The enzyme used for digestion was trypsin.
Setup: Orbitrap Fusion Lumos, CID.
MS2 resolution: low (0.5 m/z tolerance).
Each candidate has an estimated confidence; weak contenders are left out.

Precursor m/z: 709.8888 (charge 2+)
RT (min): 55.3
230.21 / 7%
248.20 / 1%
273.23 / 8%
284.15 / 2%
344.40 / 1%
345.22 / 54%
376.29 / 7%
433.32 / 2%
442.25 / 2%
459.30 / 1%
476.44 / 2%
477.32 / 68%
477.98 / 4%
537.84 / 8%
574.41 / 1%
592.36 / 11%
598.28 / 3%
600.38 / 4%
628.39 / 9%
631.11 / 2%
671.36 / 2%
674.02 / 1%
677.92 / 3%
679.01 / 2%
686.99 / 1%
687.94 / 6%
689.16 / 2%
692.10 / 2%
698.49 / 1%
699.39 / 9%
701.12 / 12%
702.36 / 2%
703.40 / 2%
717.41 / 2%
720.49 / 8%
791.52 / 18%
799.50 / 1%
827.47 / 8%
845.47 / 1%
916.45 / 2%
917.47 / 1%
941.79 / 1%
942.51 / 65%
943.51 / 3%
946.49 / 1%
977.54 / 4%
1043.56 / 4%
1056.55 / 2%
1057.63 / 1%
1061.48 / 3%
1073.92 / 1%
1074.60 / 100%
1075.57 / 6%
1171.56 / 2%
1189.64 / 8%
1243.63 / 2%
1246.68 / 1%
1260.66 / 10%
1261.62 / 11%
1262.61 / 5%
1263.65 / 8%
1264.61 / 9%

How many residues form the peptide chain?
It has 8 residues.

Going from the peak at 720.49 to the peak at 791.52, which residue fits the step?
The observed gap, 71.03, agrees with the residue mass of alanine (A), 71.04.

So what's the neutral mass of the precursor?
Applying (m/z − 1.00728) × 2 yields 1417.763 Da.

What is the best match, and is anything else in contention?
#1 (tmt)-DPWAQDTK(tmt) | 99%

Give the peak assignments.
345.22 [b1], 376.29 [y1], 477.32 [y2], 537.84 [y7^2], 592.36 [y3], 600.38 [a3], 628.39 [b3], 671.36 [a4], 699.39 [b4], 701.12 [parent-H2O^2], 720.49 [y4], 791.52 [y5], 827.47 [b5], 942.51 [b6], 943.51 [b6+i], 977.54 [y6], 1043.56 [b7], 1056.55 [y7-H2O], 1074.60 [y7], 1075.57 [y7+i]

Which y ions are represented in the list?
y1, y2, y3, y4, y5, y6 and y7.